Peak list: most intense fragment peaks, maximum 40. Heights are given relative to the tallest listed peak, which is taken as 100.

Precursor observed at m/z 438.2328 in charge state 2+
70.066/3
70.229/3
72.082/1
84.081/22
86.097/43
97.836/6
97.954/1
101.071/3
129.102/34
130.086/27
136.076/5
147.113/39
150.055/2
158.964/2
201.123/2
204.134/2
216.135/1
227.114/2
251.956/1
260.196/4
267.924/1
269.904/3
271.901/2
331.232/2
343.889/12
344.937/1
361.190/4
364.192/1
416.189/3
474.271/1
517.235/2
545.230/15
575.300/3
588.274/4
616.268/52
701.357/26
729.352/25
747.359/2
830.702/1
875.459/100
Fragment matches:
mz,ion
147.113,y1 +K
260.196,y2 +I
331.232,y3 +A
575.300,y5 +DE
416.189,b3 +(cam)-SRD
545.230,b4 +E
616.268,b5 +A
729.352,b6 +I
129.102,y1-18
130.086,y1-17
517.235,a4
588.274,a5
701.357,a6
875.459,precursor
84.081,K-17 immonium
86.097,L/I immonium
Sequences that fit: {"(cam)-SRDEAIK": "35%", "SRD(cam)EAIK": "30%"}
Localization is not certain.
Measured neutral mass: 874.451 Da

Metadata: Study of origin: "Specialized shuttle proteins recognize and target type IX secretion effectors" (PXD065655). Species sampled: Flavobacterium johnsoniae. Sample conditions: strain: CJ1827 (streptomycin-resistant derivative of ATCC 17061); material: cell lysate; medium: Casitone Yeast Extract (CYE); extract: anti-GFP co-immunoprecipitation after DSSO cross-linking. The proteins were cleaved with trypsin. The instrument used was Q Exactive Plus. Charge deconvolution was applied to those fragments whose charge was readable.